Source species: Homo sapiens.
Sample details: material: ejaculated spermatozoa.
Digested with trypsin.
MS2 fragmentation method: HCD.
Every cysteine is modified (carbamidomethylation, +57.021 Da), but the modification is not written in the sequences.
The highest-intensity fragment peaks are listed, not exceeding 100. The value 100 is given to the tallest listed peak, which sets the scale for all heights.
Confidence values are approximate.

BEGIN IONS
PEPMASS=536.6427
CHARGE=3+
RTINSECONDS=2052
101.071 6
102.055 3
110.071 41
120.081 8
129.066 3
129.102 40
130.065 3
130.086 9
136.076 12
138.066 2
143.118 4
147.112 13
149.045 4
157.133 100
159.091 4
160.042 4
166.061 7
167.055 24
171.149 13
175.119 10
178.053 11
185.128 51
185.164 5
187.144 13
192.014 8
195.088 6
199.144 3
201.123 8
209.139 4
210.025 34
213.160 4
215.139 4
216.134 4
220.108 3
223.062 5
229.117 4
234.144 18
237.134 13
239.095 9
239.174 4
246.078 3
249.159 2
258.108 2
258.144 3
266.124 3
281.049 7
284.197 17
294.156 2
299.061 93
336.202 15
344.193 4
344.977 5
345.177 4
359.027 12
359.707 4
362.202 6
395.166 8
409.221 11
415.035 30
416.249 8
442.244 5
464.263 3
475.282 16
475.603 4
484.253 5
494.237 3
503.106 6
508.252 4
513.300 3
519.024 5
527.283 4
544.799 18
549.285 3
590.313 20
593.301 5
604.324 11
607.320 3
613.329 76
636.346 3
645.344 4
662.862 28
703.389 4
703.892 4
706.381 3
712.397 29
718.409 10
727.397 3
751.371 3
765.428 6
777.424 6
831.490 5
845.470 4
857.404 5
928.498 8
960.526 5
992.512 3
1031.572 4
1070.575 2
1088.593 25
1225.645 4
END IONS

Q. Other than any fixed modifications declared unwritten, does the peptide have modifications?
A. None to report.

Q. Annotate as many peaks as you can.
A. 101.071 Q immonium; 102.055 E immonium; 110.071 H immonium; 129.066 int. GA; 129.102 y1-H2O; 130.086 y1-NH3; 147.112 y1; 157.133 a2; 171.149 int. VV-CO; 185.128 b2; 185.164 int. IV-CO; 195.088 int. HG; 199.144 int. VV; 201.123 int. DI-CO; 209.139 int. VH-CO; 213.160 int. IV; 216.134 y2-H2O; 229.117 int. DI; 234.144 y2; 237.134 int. VH; 258.108 int. GAE; 266.124 int. HGA; 284.197 b3; 294.156 int. VHG; 336.202 int. VVH; 344.193 y3-H2O; 345.177 y3-NH3; 359.707 y6++; 362.202 y3; 395.166 int. HGAE; 416.249 y7++; 442.244 y12+++; 475.282 y4; 544.799 y10++; 590.313 y5; 604.324 y11-H2O++; 613.329 y11++; 662.862 y12++; 703.389 y13-H2O++; 703.892 y13-H2O++ M+1; 712.397 y13++; 718.409 y6; 777.424 b8; 831.490 y7; 960.526 y8; 1031.572 y9; 1070.575 y10-H2O; 1088.593 y10; 1225.645 y11

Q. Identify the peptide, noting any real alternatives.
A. AIVVHGAELKDIQSK
Chance of being right: 0.99